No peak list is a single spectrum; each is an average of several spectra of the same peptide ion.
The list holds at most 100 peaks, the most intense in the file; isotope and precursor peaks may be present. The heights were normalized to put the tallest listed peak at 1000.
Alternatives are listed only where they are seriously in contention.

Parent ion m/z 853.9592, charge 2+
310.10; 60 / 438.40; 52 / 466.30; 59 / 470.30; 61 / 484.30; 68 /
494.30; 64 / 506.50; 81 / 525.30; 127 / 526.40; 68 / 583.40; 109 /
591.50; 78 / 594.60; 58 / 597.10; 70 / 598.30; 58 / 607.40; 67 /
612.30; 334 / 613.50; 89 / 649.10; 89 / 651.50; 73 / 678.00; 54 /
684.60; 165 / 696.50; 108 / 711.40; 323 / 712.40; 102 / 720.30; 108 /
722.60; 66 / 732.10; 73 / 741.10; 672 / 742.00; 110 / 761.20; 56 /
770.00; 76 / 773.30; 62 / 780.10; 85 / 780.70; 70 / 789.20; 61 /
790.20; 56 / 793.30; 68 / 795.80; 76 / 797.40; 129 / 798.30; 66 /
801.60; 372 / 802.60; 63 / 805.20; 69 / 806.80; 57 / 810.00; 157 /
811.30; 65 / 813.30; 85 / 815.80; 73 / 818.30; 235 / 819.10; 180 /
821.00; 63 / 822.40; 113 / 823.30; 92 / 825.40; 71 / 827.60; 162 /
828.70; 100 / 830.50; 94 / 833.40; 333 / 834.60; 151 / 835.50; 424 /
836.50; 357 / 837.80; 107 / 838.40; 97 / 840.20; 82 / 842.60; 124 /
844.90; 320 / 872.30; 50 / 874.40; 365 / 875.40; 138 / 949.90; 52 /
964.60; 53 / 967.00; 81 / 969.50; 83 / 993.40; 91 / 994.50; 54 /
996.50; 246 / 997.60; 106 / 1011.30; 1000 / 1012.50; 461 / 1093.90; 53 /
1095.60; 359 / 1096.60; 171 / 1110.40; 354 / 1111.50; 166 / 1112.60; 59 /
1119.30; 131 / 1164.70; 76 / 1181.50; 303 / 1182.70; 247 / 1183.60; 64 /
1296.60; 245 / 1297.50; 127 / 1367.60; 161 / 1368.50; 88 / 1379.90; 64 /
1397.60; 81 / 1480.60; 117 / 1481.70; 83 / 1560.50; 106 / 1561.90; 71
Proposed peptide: LILADAVHYVSSQYK
Reliability: 0.99
Modified residues: none
Formula: C79H123N19O23
Calculated monoisotopic mass: 1705.9039 Da
Bonds covered: 12 of 14
Organism: Schizosaccharomyces pombe
Peak annotations:
y2	310.10
y8^2	506.50
y4	525.30
y5	612.30
b7	696.50
y6	711.40
y6 13C	712.40
y13^2	741.10
y14^2	797.40
b8	833.40
b8 13C	834.60
prec-H2O^2	844.90
y7	874.40
y7 13C	875.40
y8-H2O	993.40
b9	996.50
b9 13C	997.60
y8	1011.30
b10	1095.60
b10 13C	1096.60
y9	1110.40
y9 13C	1111.50
b11-H2O	1164.70
y10	1181.50
y11	1296.60
y11 13C	1297.50
y12	1367.60
y12 13C	1368.50
b13	1397.60
y13	1480.60
y13 13C	1481.70

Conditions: Taxon: Schizosaccharomyces pombe. Precursors were fragmented using CID. MS2 resolution: low (0.5 m/z tolerance).